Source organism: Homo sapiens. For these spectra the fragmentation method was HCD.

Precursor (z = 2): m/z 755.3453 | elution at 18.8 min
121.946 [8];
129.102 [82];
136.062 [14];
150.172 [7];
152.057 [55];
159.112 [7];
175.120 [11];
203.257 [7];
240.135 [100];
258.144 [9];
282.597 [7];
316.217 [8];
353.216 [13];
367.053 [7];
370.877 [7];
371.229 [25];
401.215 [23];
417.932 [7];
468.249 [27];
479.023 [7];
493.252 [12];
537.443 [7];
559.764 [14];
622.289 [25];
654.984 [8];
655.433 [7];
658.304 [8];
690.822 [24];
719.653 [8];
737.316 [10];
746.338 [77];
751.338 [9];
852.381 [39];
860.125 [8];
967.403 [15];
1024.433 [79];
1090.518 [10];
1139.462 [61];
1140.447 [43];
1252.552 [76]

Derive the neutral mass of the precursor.
The expression (m/z − 1.00728) × 2 evaluates to 1508.676 Da.

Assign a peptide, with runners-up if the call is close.
- EKLN(+0.98)GDTEEGFNR, probability 99%

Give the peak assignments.
  175.120 y1
  240.135 b2-H2O
  258.144 b2
  353.216 b3-H2O
  371.229 b3
  468.249 b4-H2O
  493.252 y4
  622.289 y5
  658.304 b6
  690.822 y12++
  746.338 parent-H2O++
  751.338 y6
  852.381 y7
  967.403 y8
  1024.433 y9
  1139.462 y10
  1252.552 y11

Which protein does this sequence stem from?
ATP-dependent RNA helicase DDX50 (DDX50, Q9BQ39), residues 68 to 80.

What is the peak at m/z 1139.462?
Ion y10 is the peak at m/z 1139.462: the last 10 residues (NGDTEEGFNR), charge 1+.

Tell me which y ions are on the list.
y1, y4, y5, y6, y7, y8, y9, y10, y11 and y12.

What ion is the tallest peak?
The ion b2-H2O gives the peak at m/z 240.135; it corresponds to the first 2 residues (EK), charge 1+ after loss of water.